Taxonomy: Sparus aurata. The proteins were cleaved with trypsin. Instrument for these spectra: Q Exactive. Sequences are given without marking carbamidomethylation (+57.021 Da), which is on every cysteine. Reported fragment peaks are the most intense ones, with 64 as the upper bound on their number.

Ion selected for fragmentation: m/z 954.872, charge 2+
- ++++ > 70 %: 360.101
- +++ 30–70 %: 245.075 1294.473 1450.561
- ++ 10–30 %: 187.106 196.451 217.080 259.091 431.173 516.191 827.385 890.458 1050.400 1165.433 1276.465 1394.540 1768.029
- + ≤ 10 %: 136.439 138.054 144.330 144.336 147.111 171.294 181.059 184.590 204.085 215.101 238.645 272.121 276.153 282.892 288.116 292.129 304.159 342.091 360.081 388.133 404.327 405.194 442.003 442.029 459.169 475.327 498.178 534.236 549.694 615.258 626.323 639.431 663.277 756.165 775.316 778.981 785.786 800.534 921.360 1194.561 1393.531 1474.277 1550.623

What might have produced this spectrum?
DEDVGVEDEEEEEEEK
Posterior probability: 0.99

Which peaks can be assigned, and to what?
  147.111 y1
  276.153 y2
  405.194 y3
  534.236 y4
  663.277 y5
  921.360 y7
  1050.400 y8
  1165.433 y9
  1294.473 y10
  1393.531 y11
  1450.561 y12
  775.316 y13++
  245.075 b2
  360.101 b3
  459.169 b4
  516.191 b5
  615.258 b6
  1276.465 y10-H2O
  342.091 b3-H2O
  498.178 b5-H2O
  217.080 a2
  431.173 a4
  187.106 internal DV-CO
  215.101 internal DV
  259.091 internal EE
  272.121 internal DVG
  388.133 internal EEE
  1394.540 y11 13C

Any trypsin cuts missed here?
No missed sites.

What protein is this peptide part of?
Caveolae associated protein 2a (CAVIN2, A0A671W2Q9), residues 431 to 446.

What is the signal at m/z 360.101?
Peak at m/z 360.101, assigned b3: the first 3 residues (DED), charge 1+.